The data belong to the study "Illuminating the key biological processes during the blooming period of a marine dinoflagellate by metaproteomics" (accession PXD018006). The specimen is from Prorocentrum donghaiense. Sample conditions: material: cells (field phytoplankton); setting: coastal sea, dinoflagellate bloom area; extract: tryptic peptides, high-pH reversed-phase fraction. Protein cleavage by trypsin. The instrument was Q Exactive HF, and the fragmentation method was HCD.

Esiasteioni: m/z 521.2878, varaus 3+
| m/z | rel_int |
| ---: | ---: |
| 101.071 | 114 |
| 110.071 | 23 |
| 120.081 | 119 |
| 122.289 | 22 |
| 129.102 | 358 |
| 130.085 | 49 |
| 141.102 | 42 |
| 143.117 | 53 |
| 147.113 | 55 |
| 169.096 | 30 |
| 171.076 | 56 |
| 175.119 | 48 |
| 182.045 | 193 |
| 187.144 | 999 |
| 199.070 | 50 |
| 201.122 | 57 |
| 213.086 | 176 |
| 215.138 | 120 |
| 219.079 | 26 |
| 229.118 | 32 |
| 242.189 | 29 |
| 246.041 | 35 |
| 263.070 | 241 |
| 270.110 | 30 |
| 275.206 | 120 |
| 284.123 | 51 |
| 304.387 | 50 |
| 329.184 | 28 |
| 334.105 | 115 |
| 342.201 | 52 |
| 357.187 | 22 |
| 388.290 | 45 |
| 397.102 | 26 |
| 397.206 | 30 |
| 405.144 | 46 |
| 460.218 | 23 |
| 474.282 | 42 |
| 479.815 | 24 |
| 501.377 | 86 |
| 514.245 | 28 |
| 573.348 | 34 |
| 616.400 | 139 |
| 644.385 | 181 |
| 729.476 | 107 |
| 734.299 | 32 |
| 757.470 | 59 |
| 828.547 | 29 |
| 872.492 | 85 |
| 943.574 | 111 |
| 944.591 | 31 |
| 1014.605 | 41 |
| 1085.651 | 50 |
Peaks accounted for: 129.102 y1-H2O, 130.085 y1-NH3, 147.113 y1, 187.144 a2, 201.122 int. LD-CO, 215.138 b2, 219.079 int. M[+15.9949]A, 229.118 int. LD, 263.070 int. DM[+15.9949], 275.206 y2, 334.105 int. DM[+15.9949]A, 342.201 int. LDI, 388.290 y3, 405.144 int. DM[+15.9949]AA, 501.377 y4, 616.400 y5, 729.476 y6, 734.299 b7, 828.547 y7, 943.574 y8, 1014.605 y9, 1085.651 y10
Peptide: TLDM[+15.9949]AADVLDILKK [99%]
Mods: oxidation on M4 | Chemical formula: C68H120N16O23S | Error: -1.1 ppm | Intensity explained: 63%